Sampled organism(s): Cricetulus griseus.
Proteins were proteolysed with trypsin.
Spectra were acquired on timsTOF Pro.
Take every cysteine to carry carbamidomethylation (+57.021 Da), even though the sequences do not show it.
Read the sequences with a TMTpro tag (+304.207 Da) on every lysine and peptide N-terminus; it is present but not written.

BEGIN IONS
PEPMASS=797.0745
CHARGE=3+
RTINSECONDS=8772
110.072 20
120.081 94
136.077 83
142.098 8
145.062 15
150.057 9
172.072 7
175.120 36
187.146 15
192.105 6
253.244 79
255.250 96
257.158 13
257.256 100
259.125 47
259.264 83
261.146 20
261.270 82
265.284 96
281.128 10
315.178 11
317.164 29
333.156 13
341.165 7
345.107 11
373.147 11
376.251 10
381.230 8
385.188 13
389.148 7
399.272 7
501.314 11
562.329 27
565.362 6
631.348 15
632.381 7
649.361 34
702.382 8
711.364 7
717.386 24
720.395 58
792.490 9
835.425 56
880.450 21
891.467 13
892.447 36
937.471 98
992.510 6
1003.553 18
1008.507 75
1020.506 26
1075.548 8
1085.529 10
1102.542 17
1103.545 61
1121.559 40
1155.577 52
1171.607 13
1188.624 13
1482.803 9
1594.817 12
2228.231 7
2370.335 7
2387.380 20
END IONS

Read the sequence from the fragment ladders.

A neutral mass of 2388.202 Da follows from the precursor at m/z 797.0745 with charge 3+.

Reading the y ions from the C-terminus, with water plus a proton (19.018) as the start:
y1 175.120: +156.102 = R
y ion 501.314: +326.194 = an unread stretch
y ion 717.386: +216.072 = a gap (could be D + T, or E + S, in either order)
y ion 880.450: +163.064 = Y
y ion 937.471: +57.021 = G
y ion 1008.507: +71.036 = A
y ion 1155.577: +147.070 = F
Step from the last y ion to MH+: 1233.63 = an unread stretch

b series, read from the N-terminus, beginning at a proton (1.007):
b1 376.251: +375.244 = A with the terminal +304.21
b2 562.329: +186.078 = W
b3 649.361: +87.032 = S
b4 720.395: +71.034 = A
b5 835.425: +115.030 = D
b6 892.447: +57.022 = G
b7 1020.506: +128.059 = Q
b8 1121.559: +101.053 = T

b 1121.559 plus y 1155.577 differs from the neutral mass plus two protons by 113.08 = L/I

What the steps support is AWSADGQTLFAGY<gap 216.072><gap 326.194>R; they leave the rest open. L is written for L/I.

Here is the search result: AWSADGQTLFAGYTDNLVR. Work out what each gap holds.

Gap 216.072 -> TD (216.075)
Gap 326.194 -> NLV (326.195)
Its calculated mass is 2388.203 Da, and the precursor gives 2388.202.

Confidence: firm, 99%
Ions assigned: 120.081 Imm-F, 136.077 Imm-Y, 175.120 y1, 257.158 y2-NH3, 376.251 b1, 501.314 y4, 562.329 b2, 631.348 b3-H2O, 649.361 b3, 702.382 b4-H2O, 717.386 y6, 720.395 b4, 835.425 b5, 880.450 y7, 892.447 b6, 937.471 y8, 992.510 a7, 1008.507 y9, 1020.506 b7, 1103.545 b8-H2O, 1121.559 b8, 1155.577 y10